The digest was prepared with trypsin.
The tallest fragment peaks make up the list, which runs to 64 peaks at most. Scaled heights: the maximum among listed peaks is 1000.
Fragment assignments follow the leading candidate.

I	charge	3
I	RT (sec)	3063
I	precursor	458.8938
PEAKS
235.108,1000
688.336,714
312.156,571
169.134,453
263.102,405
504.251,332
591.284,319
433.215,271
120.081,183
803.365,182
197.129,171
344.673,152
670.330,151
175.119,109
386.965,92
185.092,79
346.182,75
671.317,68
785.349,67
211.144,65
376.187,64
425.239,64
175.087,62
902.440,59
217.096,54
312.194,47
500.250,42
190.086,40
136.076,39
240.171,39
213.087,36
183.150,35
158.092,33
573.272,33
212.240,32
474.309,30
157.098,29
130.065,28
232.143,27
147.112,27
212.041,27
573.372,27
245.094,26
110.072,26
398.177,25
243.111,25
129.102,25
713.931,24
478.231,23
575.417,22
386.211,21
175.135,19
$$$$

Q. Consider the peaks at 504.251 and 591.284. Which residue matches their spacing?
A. For a gap of 87.033, the match is serine (S), with residue mass 87.032.

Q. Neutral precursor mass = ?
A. 1373.660 Da = 3 × (m/z − 1.00728).

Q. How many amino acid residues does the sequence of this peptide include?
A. Peptide length = 13 residues.

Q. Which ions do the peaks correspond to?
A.
175.119  y1+ +R
232.143  y2+ +G
346.182  y3+ +N
433.215  y4+ +S
504.251  y5+ +A
591.284  y6+ +S
688.336  y7+ +P
344.673  y7++
803.365  y8+ +D
902.440  y9+ +V
500.250  y10++ +P
263.102  b2+ +DF
376.187  b3+ +L
158.092  y1-NH3+
573.272  y6-H2O+
670.330  y7-H2O+
671.317  y7-NH3+
785.349  y8-H2O+
245.094  b2-H2O+
235.108  a2+
157.098  PS-CO internal
169.134  PV-CO internal
183.150  LP-CO internal
185.092  PS internal
197.129  PV internal
211.144  LP internal
213.087  DP internal
312.156  PVD internal
425.239  LPVD internal
120.081  Imm-F

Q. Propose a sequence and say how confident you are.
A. DFLPVDPSASNGR
Confidence: confident

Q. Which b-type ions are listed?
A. b2 and b3.